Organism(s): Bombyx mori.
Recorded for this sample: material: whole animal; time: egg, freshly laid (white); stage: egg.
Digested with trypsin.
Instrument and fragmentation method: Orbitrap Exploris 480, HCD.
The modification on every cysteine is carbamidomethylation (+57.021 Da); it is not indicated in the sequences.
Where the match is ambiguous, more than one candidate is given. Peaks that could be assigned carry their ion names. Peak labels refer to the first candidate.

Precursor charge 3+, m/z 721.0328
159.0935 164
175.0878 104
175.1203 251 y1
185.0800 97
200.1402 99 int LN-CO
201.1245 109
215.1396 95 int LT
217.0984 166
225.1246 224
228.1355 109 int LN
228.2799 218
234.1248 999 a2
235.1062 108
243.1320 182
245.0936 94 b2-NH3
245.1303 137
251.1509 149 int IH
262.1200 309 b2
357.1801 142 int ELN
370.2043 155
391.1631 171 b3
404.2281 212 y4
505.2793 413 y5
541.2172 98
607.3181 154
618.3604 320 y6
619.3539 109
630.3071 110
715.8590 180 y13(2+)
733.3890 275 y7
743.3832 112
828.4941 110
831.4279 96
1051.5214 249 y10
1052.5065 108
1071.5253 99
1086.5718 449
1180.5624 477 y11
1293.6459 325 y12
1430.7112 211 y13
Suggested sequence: NFELNIHLEGNFDLTGATR
Confidence: high
Monoisotopic mass: 2160.0600 Da; Intensity explained: 62%; Backbone bonds with an ion: 11 of 18; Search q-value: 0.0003